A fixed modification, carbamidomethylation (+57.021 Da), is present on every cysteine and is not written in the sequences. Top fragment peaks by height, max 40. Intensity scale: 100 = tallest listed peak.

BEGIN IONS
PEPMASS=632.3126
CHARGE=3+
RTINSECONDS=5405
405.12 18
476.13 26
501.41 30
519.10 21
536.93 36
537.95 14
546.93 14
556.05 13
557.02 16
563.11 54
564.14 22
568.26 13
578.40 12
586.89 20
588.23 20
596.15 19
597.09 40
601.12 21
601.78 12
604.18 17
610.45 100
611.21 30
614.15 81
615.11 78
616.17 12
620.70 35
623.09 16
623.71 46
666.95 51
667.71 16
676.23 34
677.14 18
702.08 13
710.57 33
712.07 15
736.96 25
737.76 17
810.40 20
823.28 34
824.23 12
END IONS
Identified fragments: y3 +EEK (405.12), y4 +A (476.13), y5 +S (563.11), y6 +L (676.23), y7 +F (823.28), b9++ (501.41), b10++ +A (536.93), b11++ +F (610.45), b12++ +L (666.95), b13++ +S (710.57), b15++ +AE (810.40), y5 iso1 (564.14), y6 iso1 (677.14), y7 iso1 (824.23)
Possible sequences: {"QAQINGLEM(+15.99)AFLSAEEK": "probable"}
PTMs: oxidation on M9
Monoisotopic mass: 1893.9142 Da
Precursor mass error: +0.9 ppm
From protein: Adenosine deaminase (add, P22333)
Taxon: Escherichia coli
Residues the ladder does not order: Q1-M9, E16-K17

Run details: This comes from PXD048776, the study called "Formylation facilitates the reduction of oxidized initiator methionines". Sampled organism(s): Escherichia coli. Experimental condition: method: C18 nanoLC, Orbitrap Fusion Lumos, positive mode, DDA CID. Digestion of the proteins employed trypsin. The fragmentation method was CID. Fragment tolerance: 0.5 m/z.